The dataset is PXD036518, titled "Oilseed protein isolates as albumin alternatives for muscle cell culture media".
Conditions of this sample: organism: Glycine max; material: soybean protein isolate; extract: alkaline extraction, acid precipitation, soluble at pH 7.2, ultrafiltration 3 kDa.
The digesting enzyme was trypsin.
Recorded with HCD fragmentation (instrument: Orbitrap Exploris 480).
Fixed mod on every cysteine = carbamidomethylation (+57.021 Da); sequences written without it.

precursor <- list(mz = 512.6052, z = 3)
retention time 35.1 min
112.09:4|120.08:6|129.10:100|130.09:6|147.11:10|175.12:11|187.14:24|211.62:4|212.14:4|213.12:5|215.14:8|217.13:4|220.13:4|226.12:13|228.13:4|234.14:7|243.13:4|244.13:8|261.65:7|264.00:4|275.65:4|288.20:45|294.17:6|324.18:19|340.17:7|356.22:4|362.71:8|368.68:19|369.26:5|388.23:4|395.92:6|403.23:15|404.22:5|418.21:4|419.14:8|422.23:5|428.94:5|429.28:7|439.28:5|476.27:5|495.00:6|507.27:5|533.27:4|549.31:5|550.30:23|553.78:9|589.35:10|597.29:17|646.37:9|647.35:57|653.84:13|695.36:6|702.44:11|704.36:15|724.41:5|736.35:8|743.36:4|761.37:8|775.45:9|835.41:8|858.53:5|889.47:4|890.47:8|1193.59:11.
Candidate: KTISSEDKPFN(+0.98)LR
P(correct): 99%
Runners-up: none found
Mods: deamidation on N11
Calculated monoisotopic mass: 1534.7991 Da
Backbone bonds with an ion: 11 of 12
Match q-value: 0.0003
Observed mass: 1534.794 Da
Residues the ladder does not order: S5-E6
Identified fragments: y1 175.12, y2 288.20, y3 403.23, y4 550.30, y5 647.35, y5^2+ 324.18, y6 775.45, y6^2+ 388.23, y7 890.47, y9^2+ 553.78, y10 1193.59, y10^2+ 597.29, y11^2+ 653.84, y12^2+ 704.36, b7 761.37, b8 889.47, y4-NH3 533.27, y12-H2O^2+ 695.36, b2-H2O 212.14, b2-NH3 213.12, b7-H2O 743.36, internal TI-CO 187.14, internal TI 215.14, internal DK 244.13, internal SSED 419.14, Imm-R-NH3 112.09, Imm-F 120.08